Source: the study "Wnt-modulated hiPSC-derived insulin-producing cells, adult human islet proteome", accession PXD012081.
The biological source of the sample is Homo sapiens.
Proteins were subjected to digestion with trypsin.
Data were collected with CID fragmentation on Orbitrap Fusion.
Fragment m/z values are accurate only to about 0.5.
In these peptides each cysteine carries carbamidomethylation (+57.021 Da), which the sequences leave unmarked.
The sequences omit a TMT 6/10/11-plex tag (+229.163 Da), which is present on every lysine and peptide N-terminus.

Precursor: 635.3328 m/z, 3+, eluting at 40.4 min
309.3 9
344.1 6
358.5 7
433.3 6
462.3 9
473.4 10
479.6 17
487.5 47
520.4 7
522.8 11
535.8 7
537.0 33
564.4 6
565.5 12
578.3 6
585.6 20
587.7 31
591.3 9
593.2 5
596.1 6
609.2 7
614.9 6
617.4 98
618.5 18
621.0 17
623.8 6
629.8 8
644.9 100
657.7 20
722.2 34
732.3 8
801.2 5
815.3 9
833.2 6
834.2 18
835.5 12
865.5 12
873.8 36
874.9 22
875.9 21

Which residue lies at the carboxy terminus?
Arginine, written R.

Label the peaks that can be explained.
y3+ +WTR: 462.3
y4+ +E: 591.3
b2+ +TR: 487.5
b4++ +VE: 358.5
b7++ +GGQ: 479.6
b8++ +L: 535.8
b9++ +G: 564.4
b11++ +GE: 657.7
b12++ +E: 722.2
b13++ +W: 815.3
b14++ +T: 865.5

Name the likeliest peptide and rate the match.
TRVEGGQLGGEEWTR
How sure: 0.99

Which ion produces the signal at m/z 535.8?
The peak at m/z 535.8 is assigned to b8++, which represents the first 8 residues (TRVEGGQL), charge 2+.

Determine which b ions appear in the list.
b2, b4, b7, b8, b9, b11, b12, b13 and b14.

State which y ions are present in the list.
y3 and y4.

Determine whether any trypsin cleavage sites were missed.
It contains 1, located after R2.